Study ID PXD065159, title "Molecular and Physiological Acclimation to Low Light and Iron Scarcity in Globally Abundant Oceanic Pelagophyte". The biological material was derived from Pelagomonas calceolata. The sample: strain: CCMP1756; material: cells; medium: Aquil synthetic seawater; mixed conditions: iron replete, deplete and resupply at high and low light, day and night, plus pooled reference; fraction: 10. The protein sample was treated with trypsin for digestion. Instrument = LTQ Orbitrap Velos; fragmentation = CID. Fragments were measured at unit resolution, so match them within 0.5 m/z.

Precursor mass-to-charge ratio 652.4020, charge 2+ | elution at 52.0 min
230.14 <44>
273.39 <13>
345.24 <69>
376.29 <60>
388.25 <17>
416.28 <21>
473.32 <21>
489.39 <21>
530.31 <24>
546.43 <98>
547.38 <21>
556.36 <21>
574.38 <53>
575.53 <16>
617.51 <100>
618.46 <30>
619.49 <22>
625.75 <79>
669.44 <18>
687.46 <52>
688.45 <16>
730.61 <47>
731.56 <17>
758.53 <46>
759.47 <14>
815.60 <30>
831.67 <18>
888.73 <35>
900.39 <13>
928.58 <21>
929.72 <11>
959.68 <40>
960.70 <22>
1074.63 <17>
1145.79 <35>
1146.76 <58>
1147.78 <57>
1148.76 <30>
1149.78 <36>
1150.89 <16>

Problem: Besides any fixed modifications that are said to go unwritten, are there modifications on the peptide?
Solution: Yes, this peptide has a TMT 6/10/11-plex tag on the N-terminus and a TMT 6/10/11-plex tag on K9.

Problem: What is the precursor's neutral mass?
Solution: First m/z − 1.00728, then × 2: 1302.789 Da.

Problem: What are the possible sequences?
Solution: [TMT6plex]-DAGTIAGLK[TMT6plex]
Estimated confidence: near certain, 99%

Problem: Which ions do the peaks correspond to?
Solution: b1 (345.24); y1 (376.29); a2 (388.25); b2 (416.28); b3 (473.32); y2 (489.39); y3 (546.43); y3 M+1 (547.38); b4-H2O (556.36); b4 (574.38); b4 M+1 (575.53); y4 (617.51); y4 M+1 (618.46); b5-H2O (669.44); b5 (687.46); b5 M+1 (688.45); y5 (730.61); y5 M+1 (731.56); b6 (758.53); b6 M+1 (759.47); b7 (815.60); y6 (831.67); y7 (888.73); b8 (928.58); b8 M+1 (929.72); y8 (959.68); y8 M+1 (960.70)

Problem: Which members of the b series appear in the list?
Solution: b1, b2, b3, b4, b5, b6, b7 and b8.

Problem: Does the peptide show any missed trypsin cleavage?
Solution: Zero missed sites.

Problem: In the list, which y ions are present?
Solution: y1, y2, y3, y4, y5, y6, y7 and y8.

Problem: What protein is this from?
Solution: Heat shock protein 70 (PCAL00307_LOCUS4927, A0A7S3ZP57), residues 203 to 211; number of other genes with the same peptide: 1.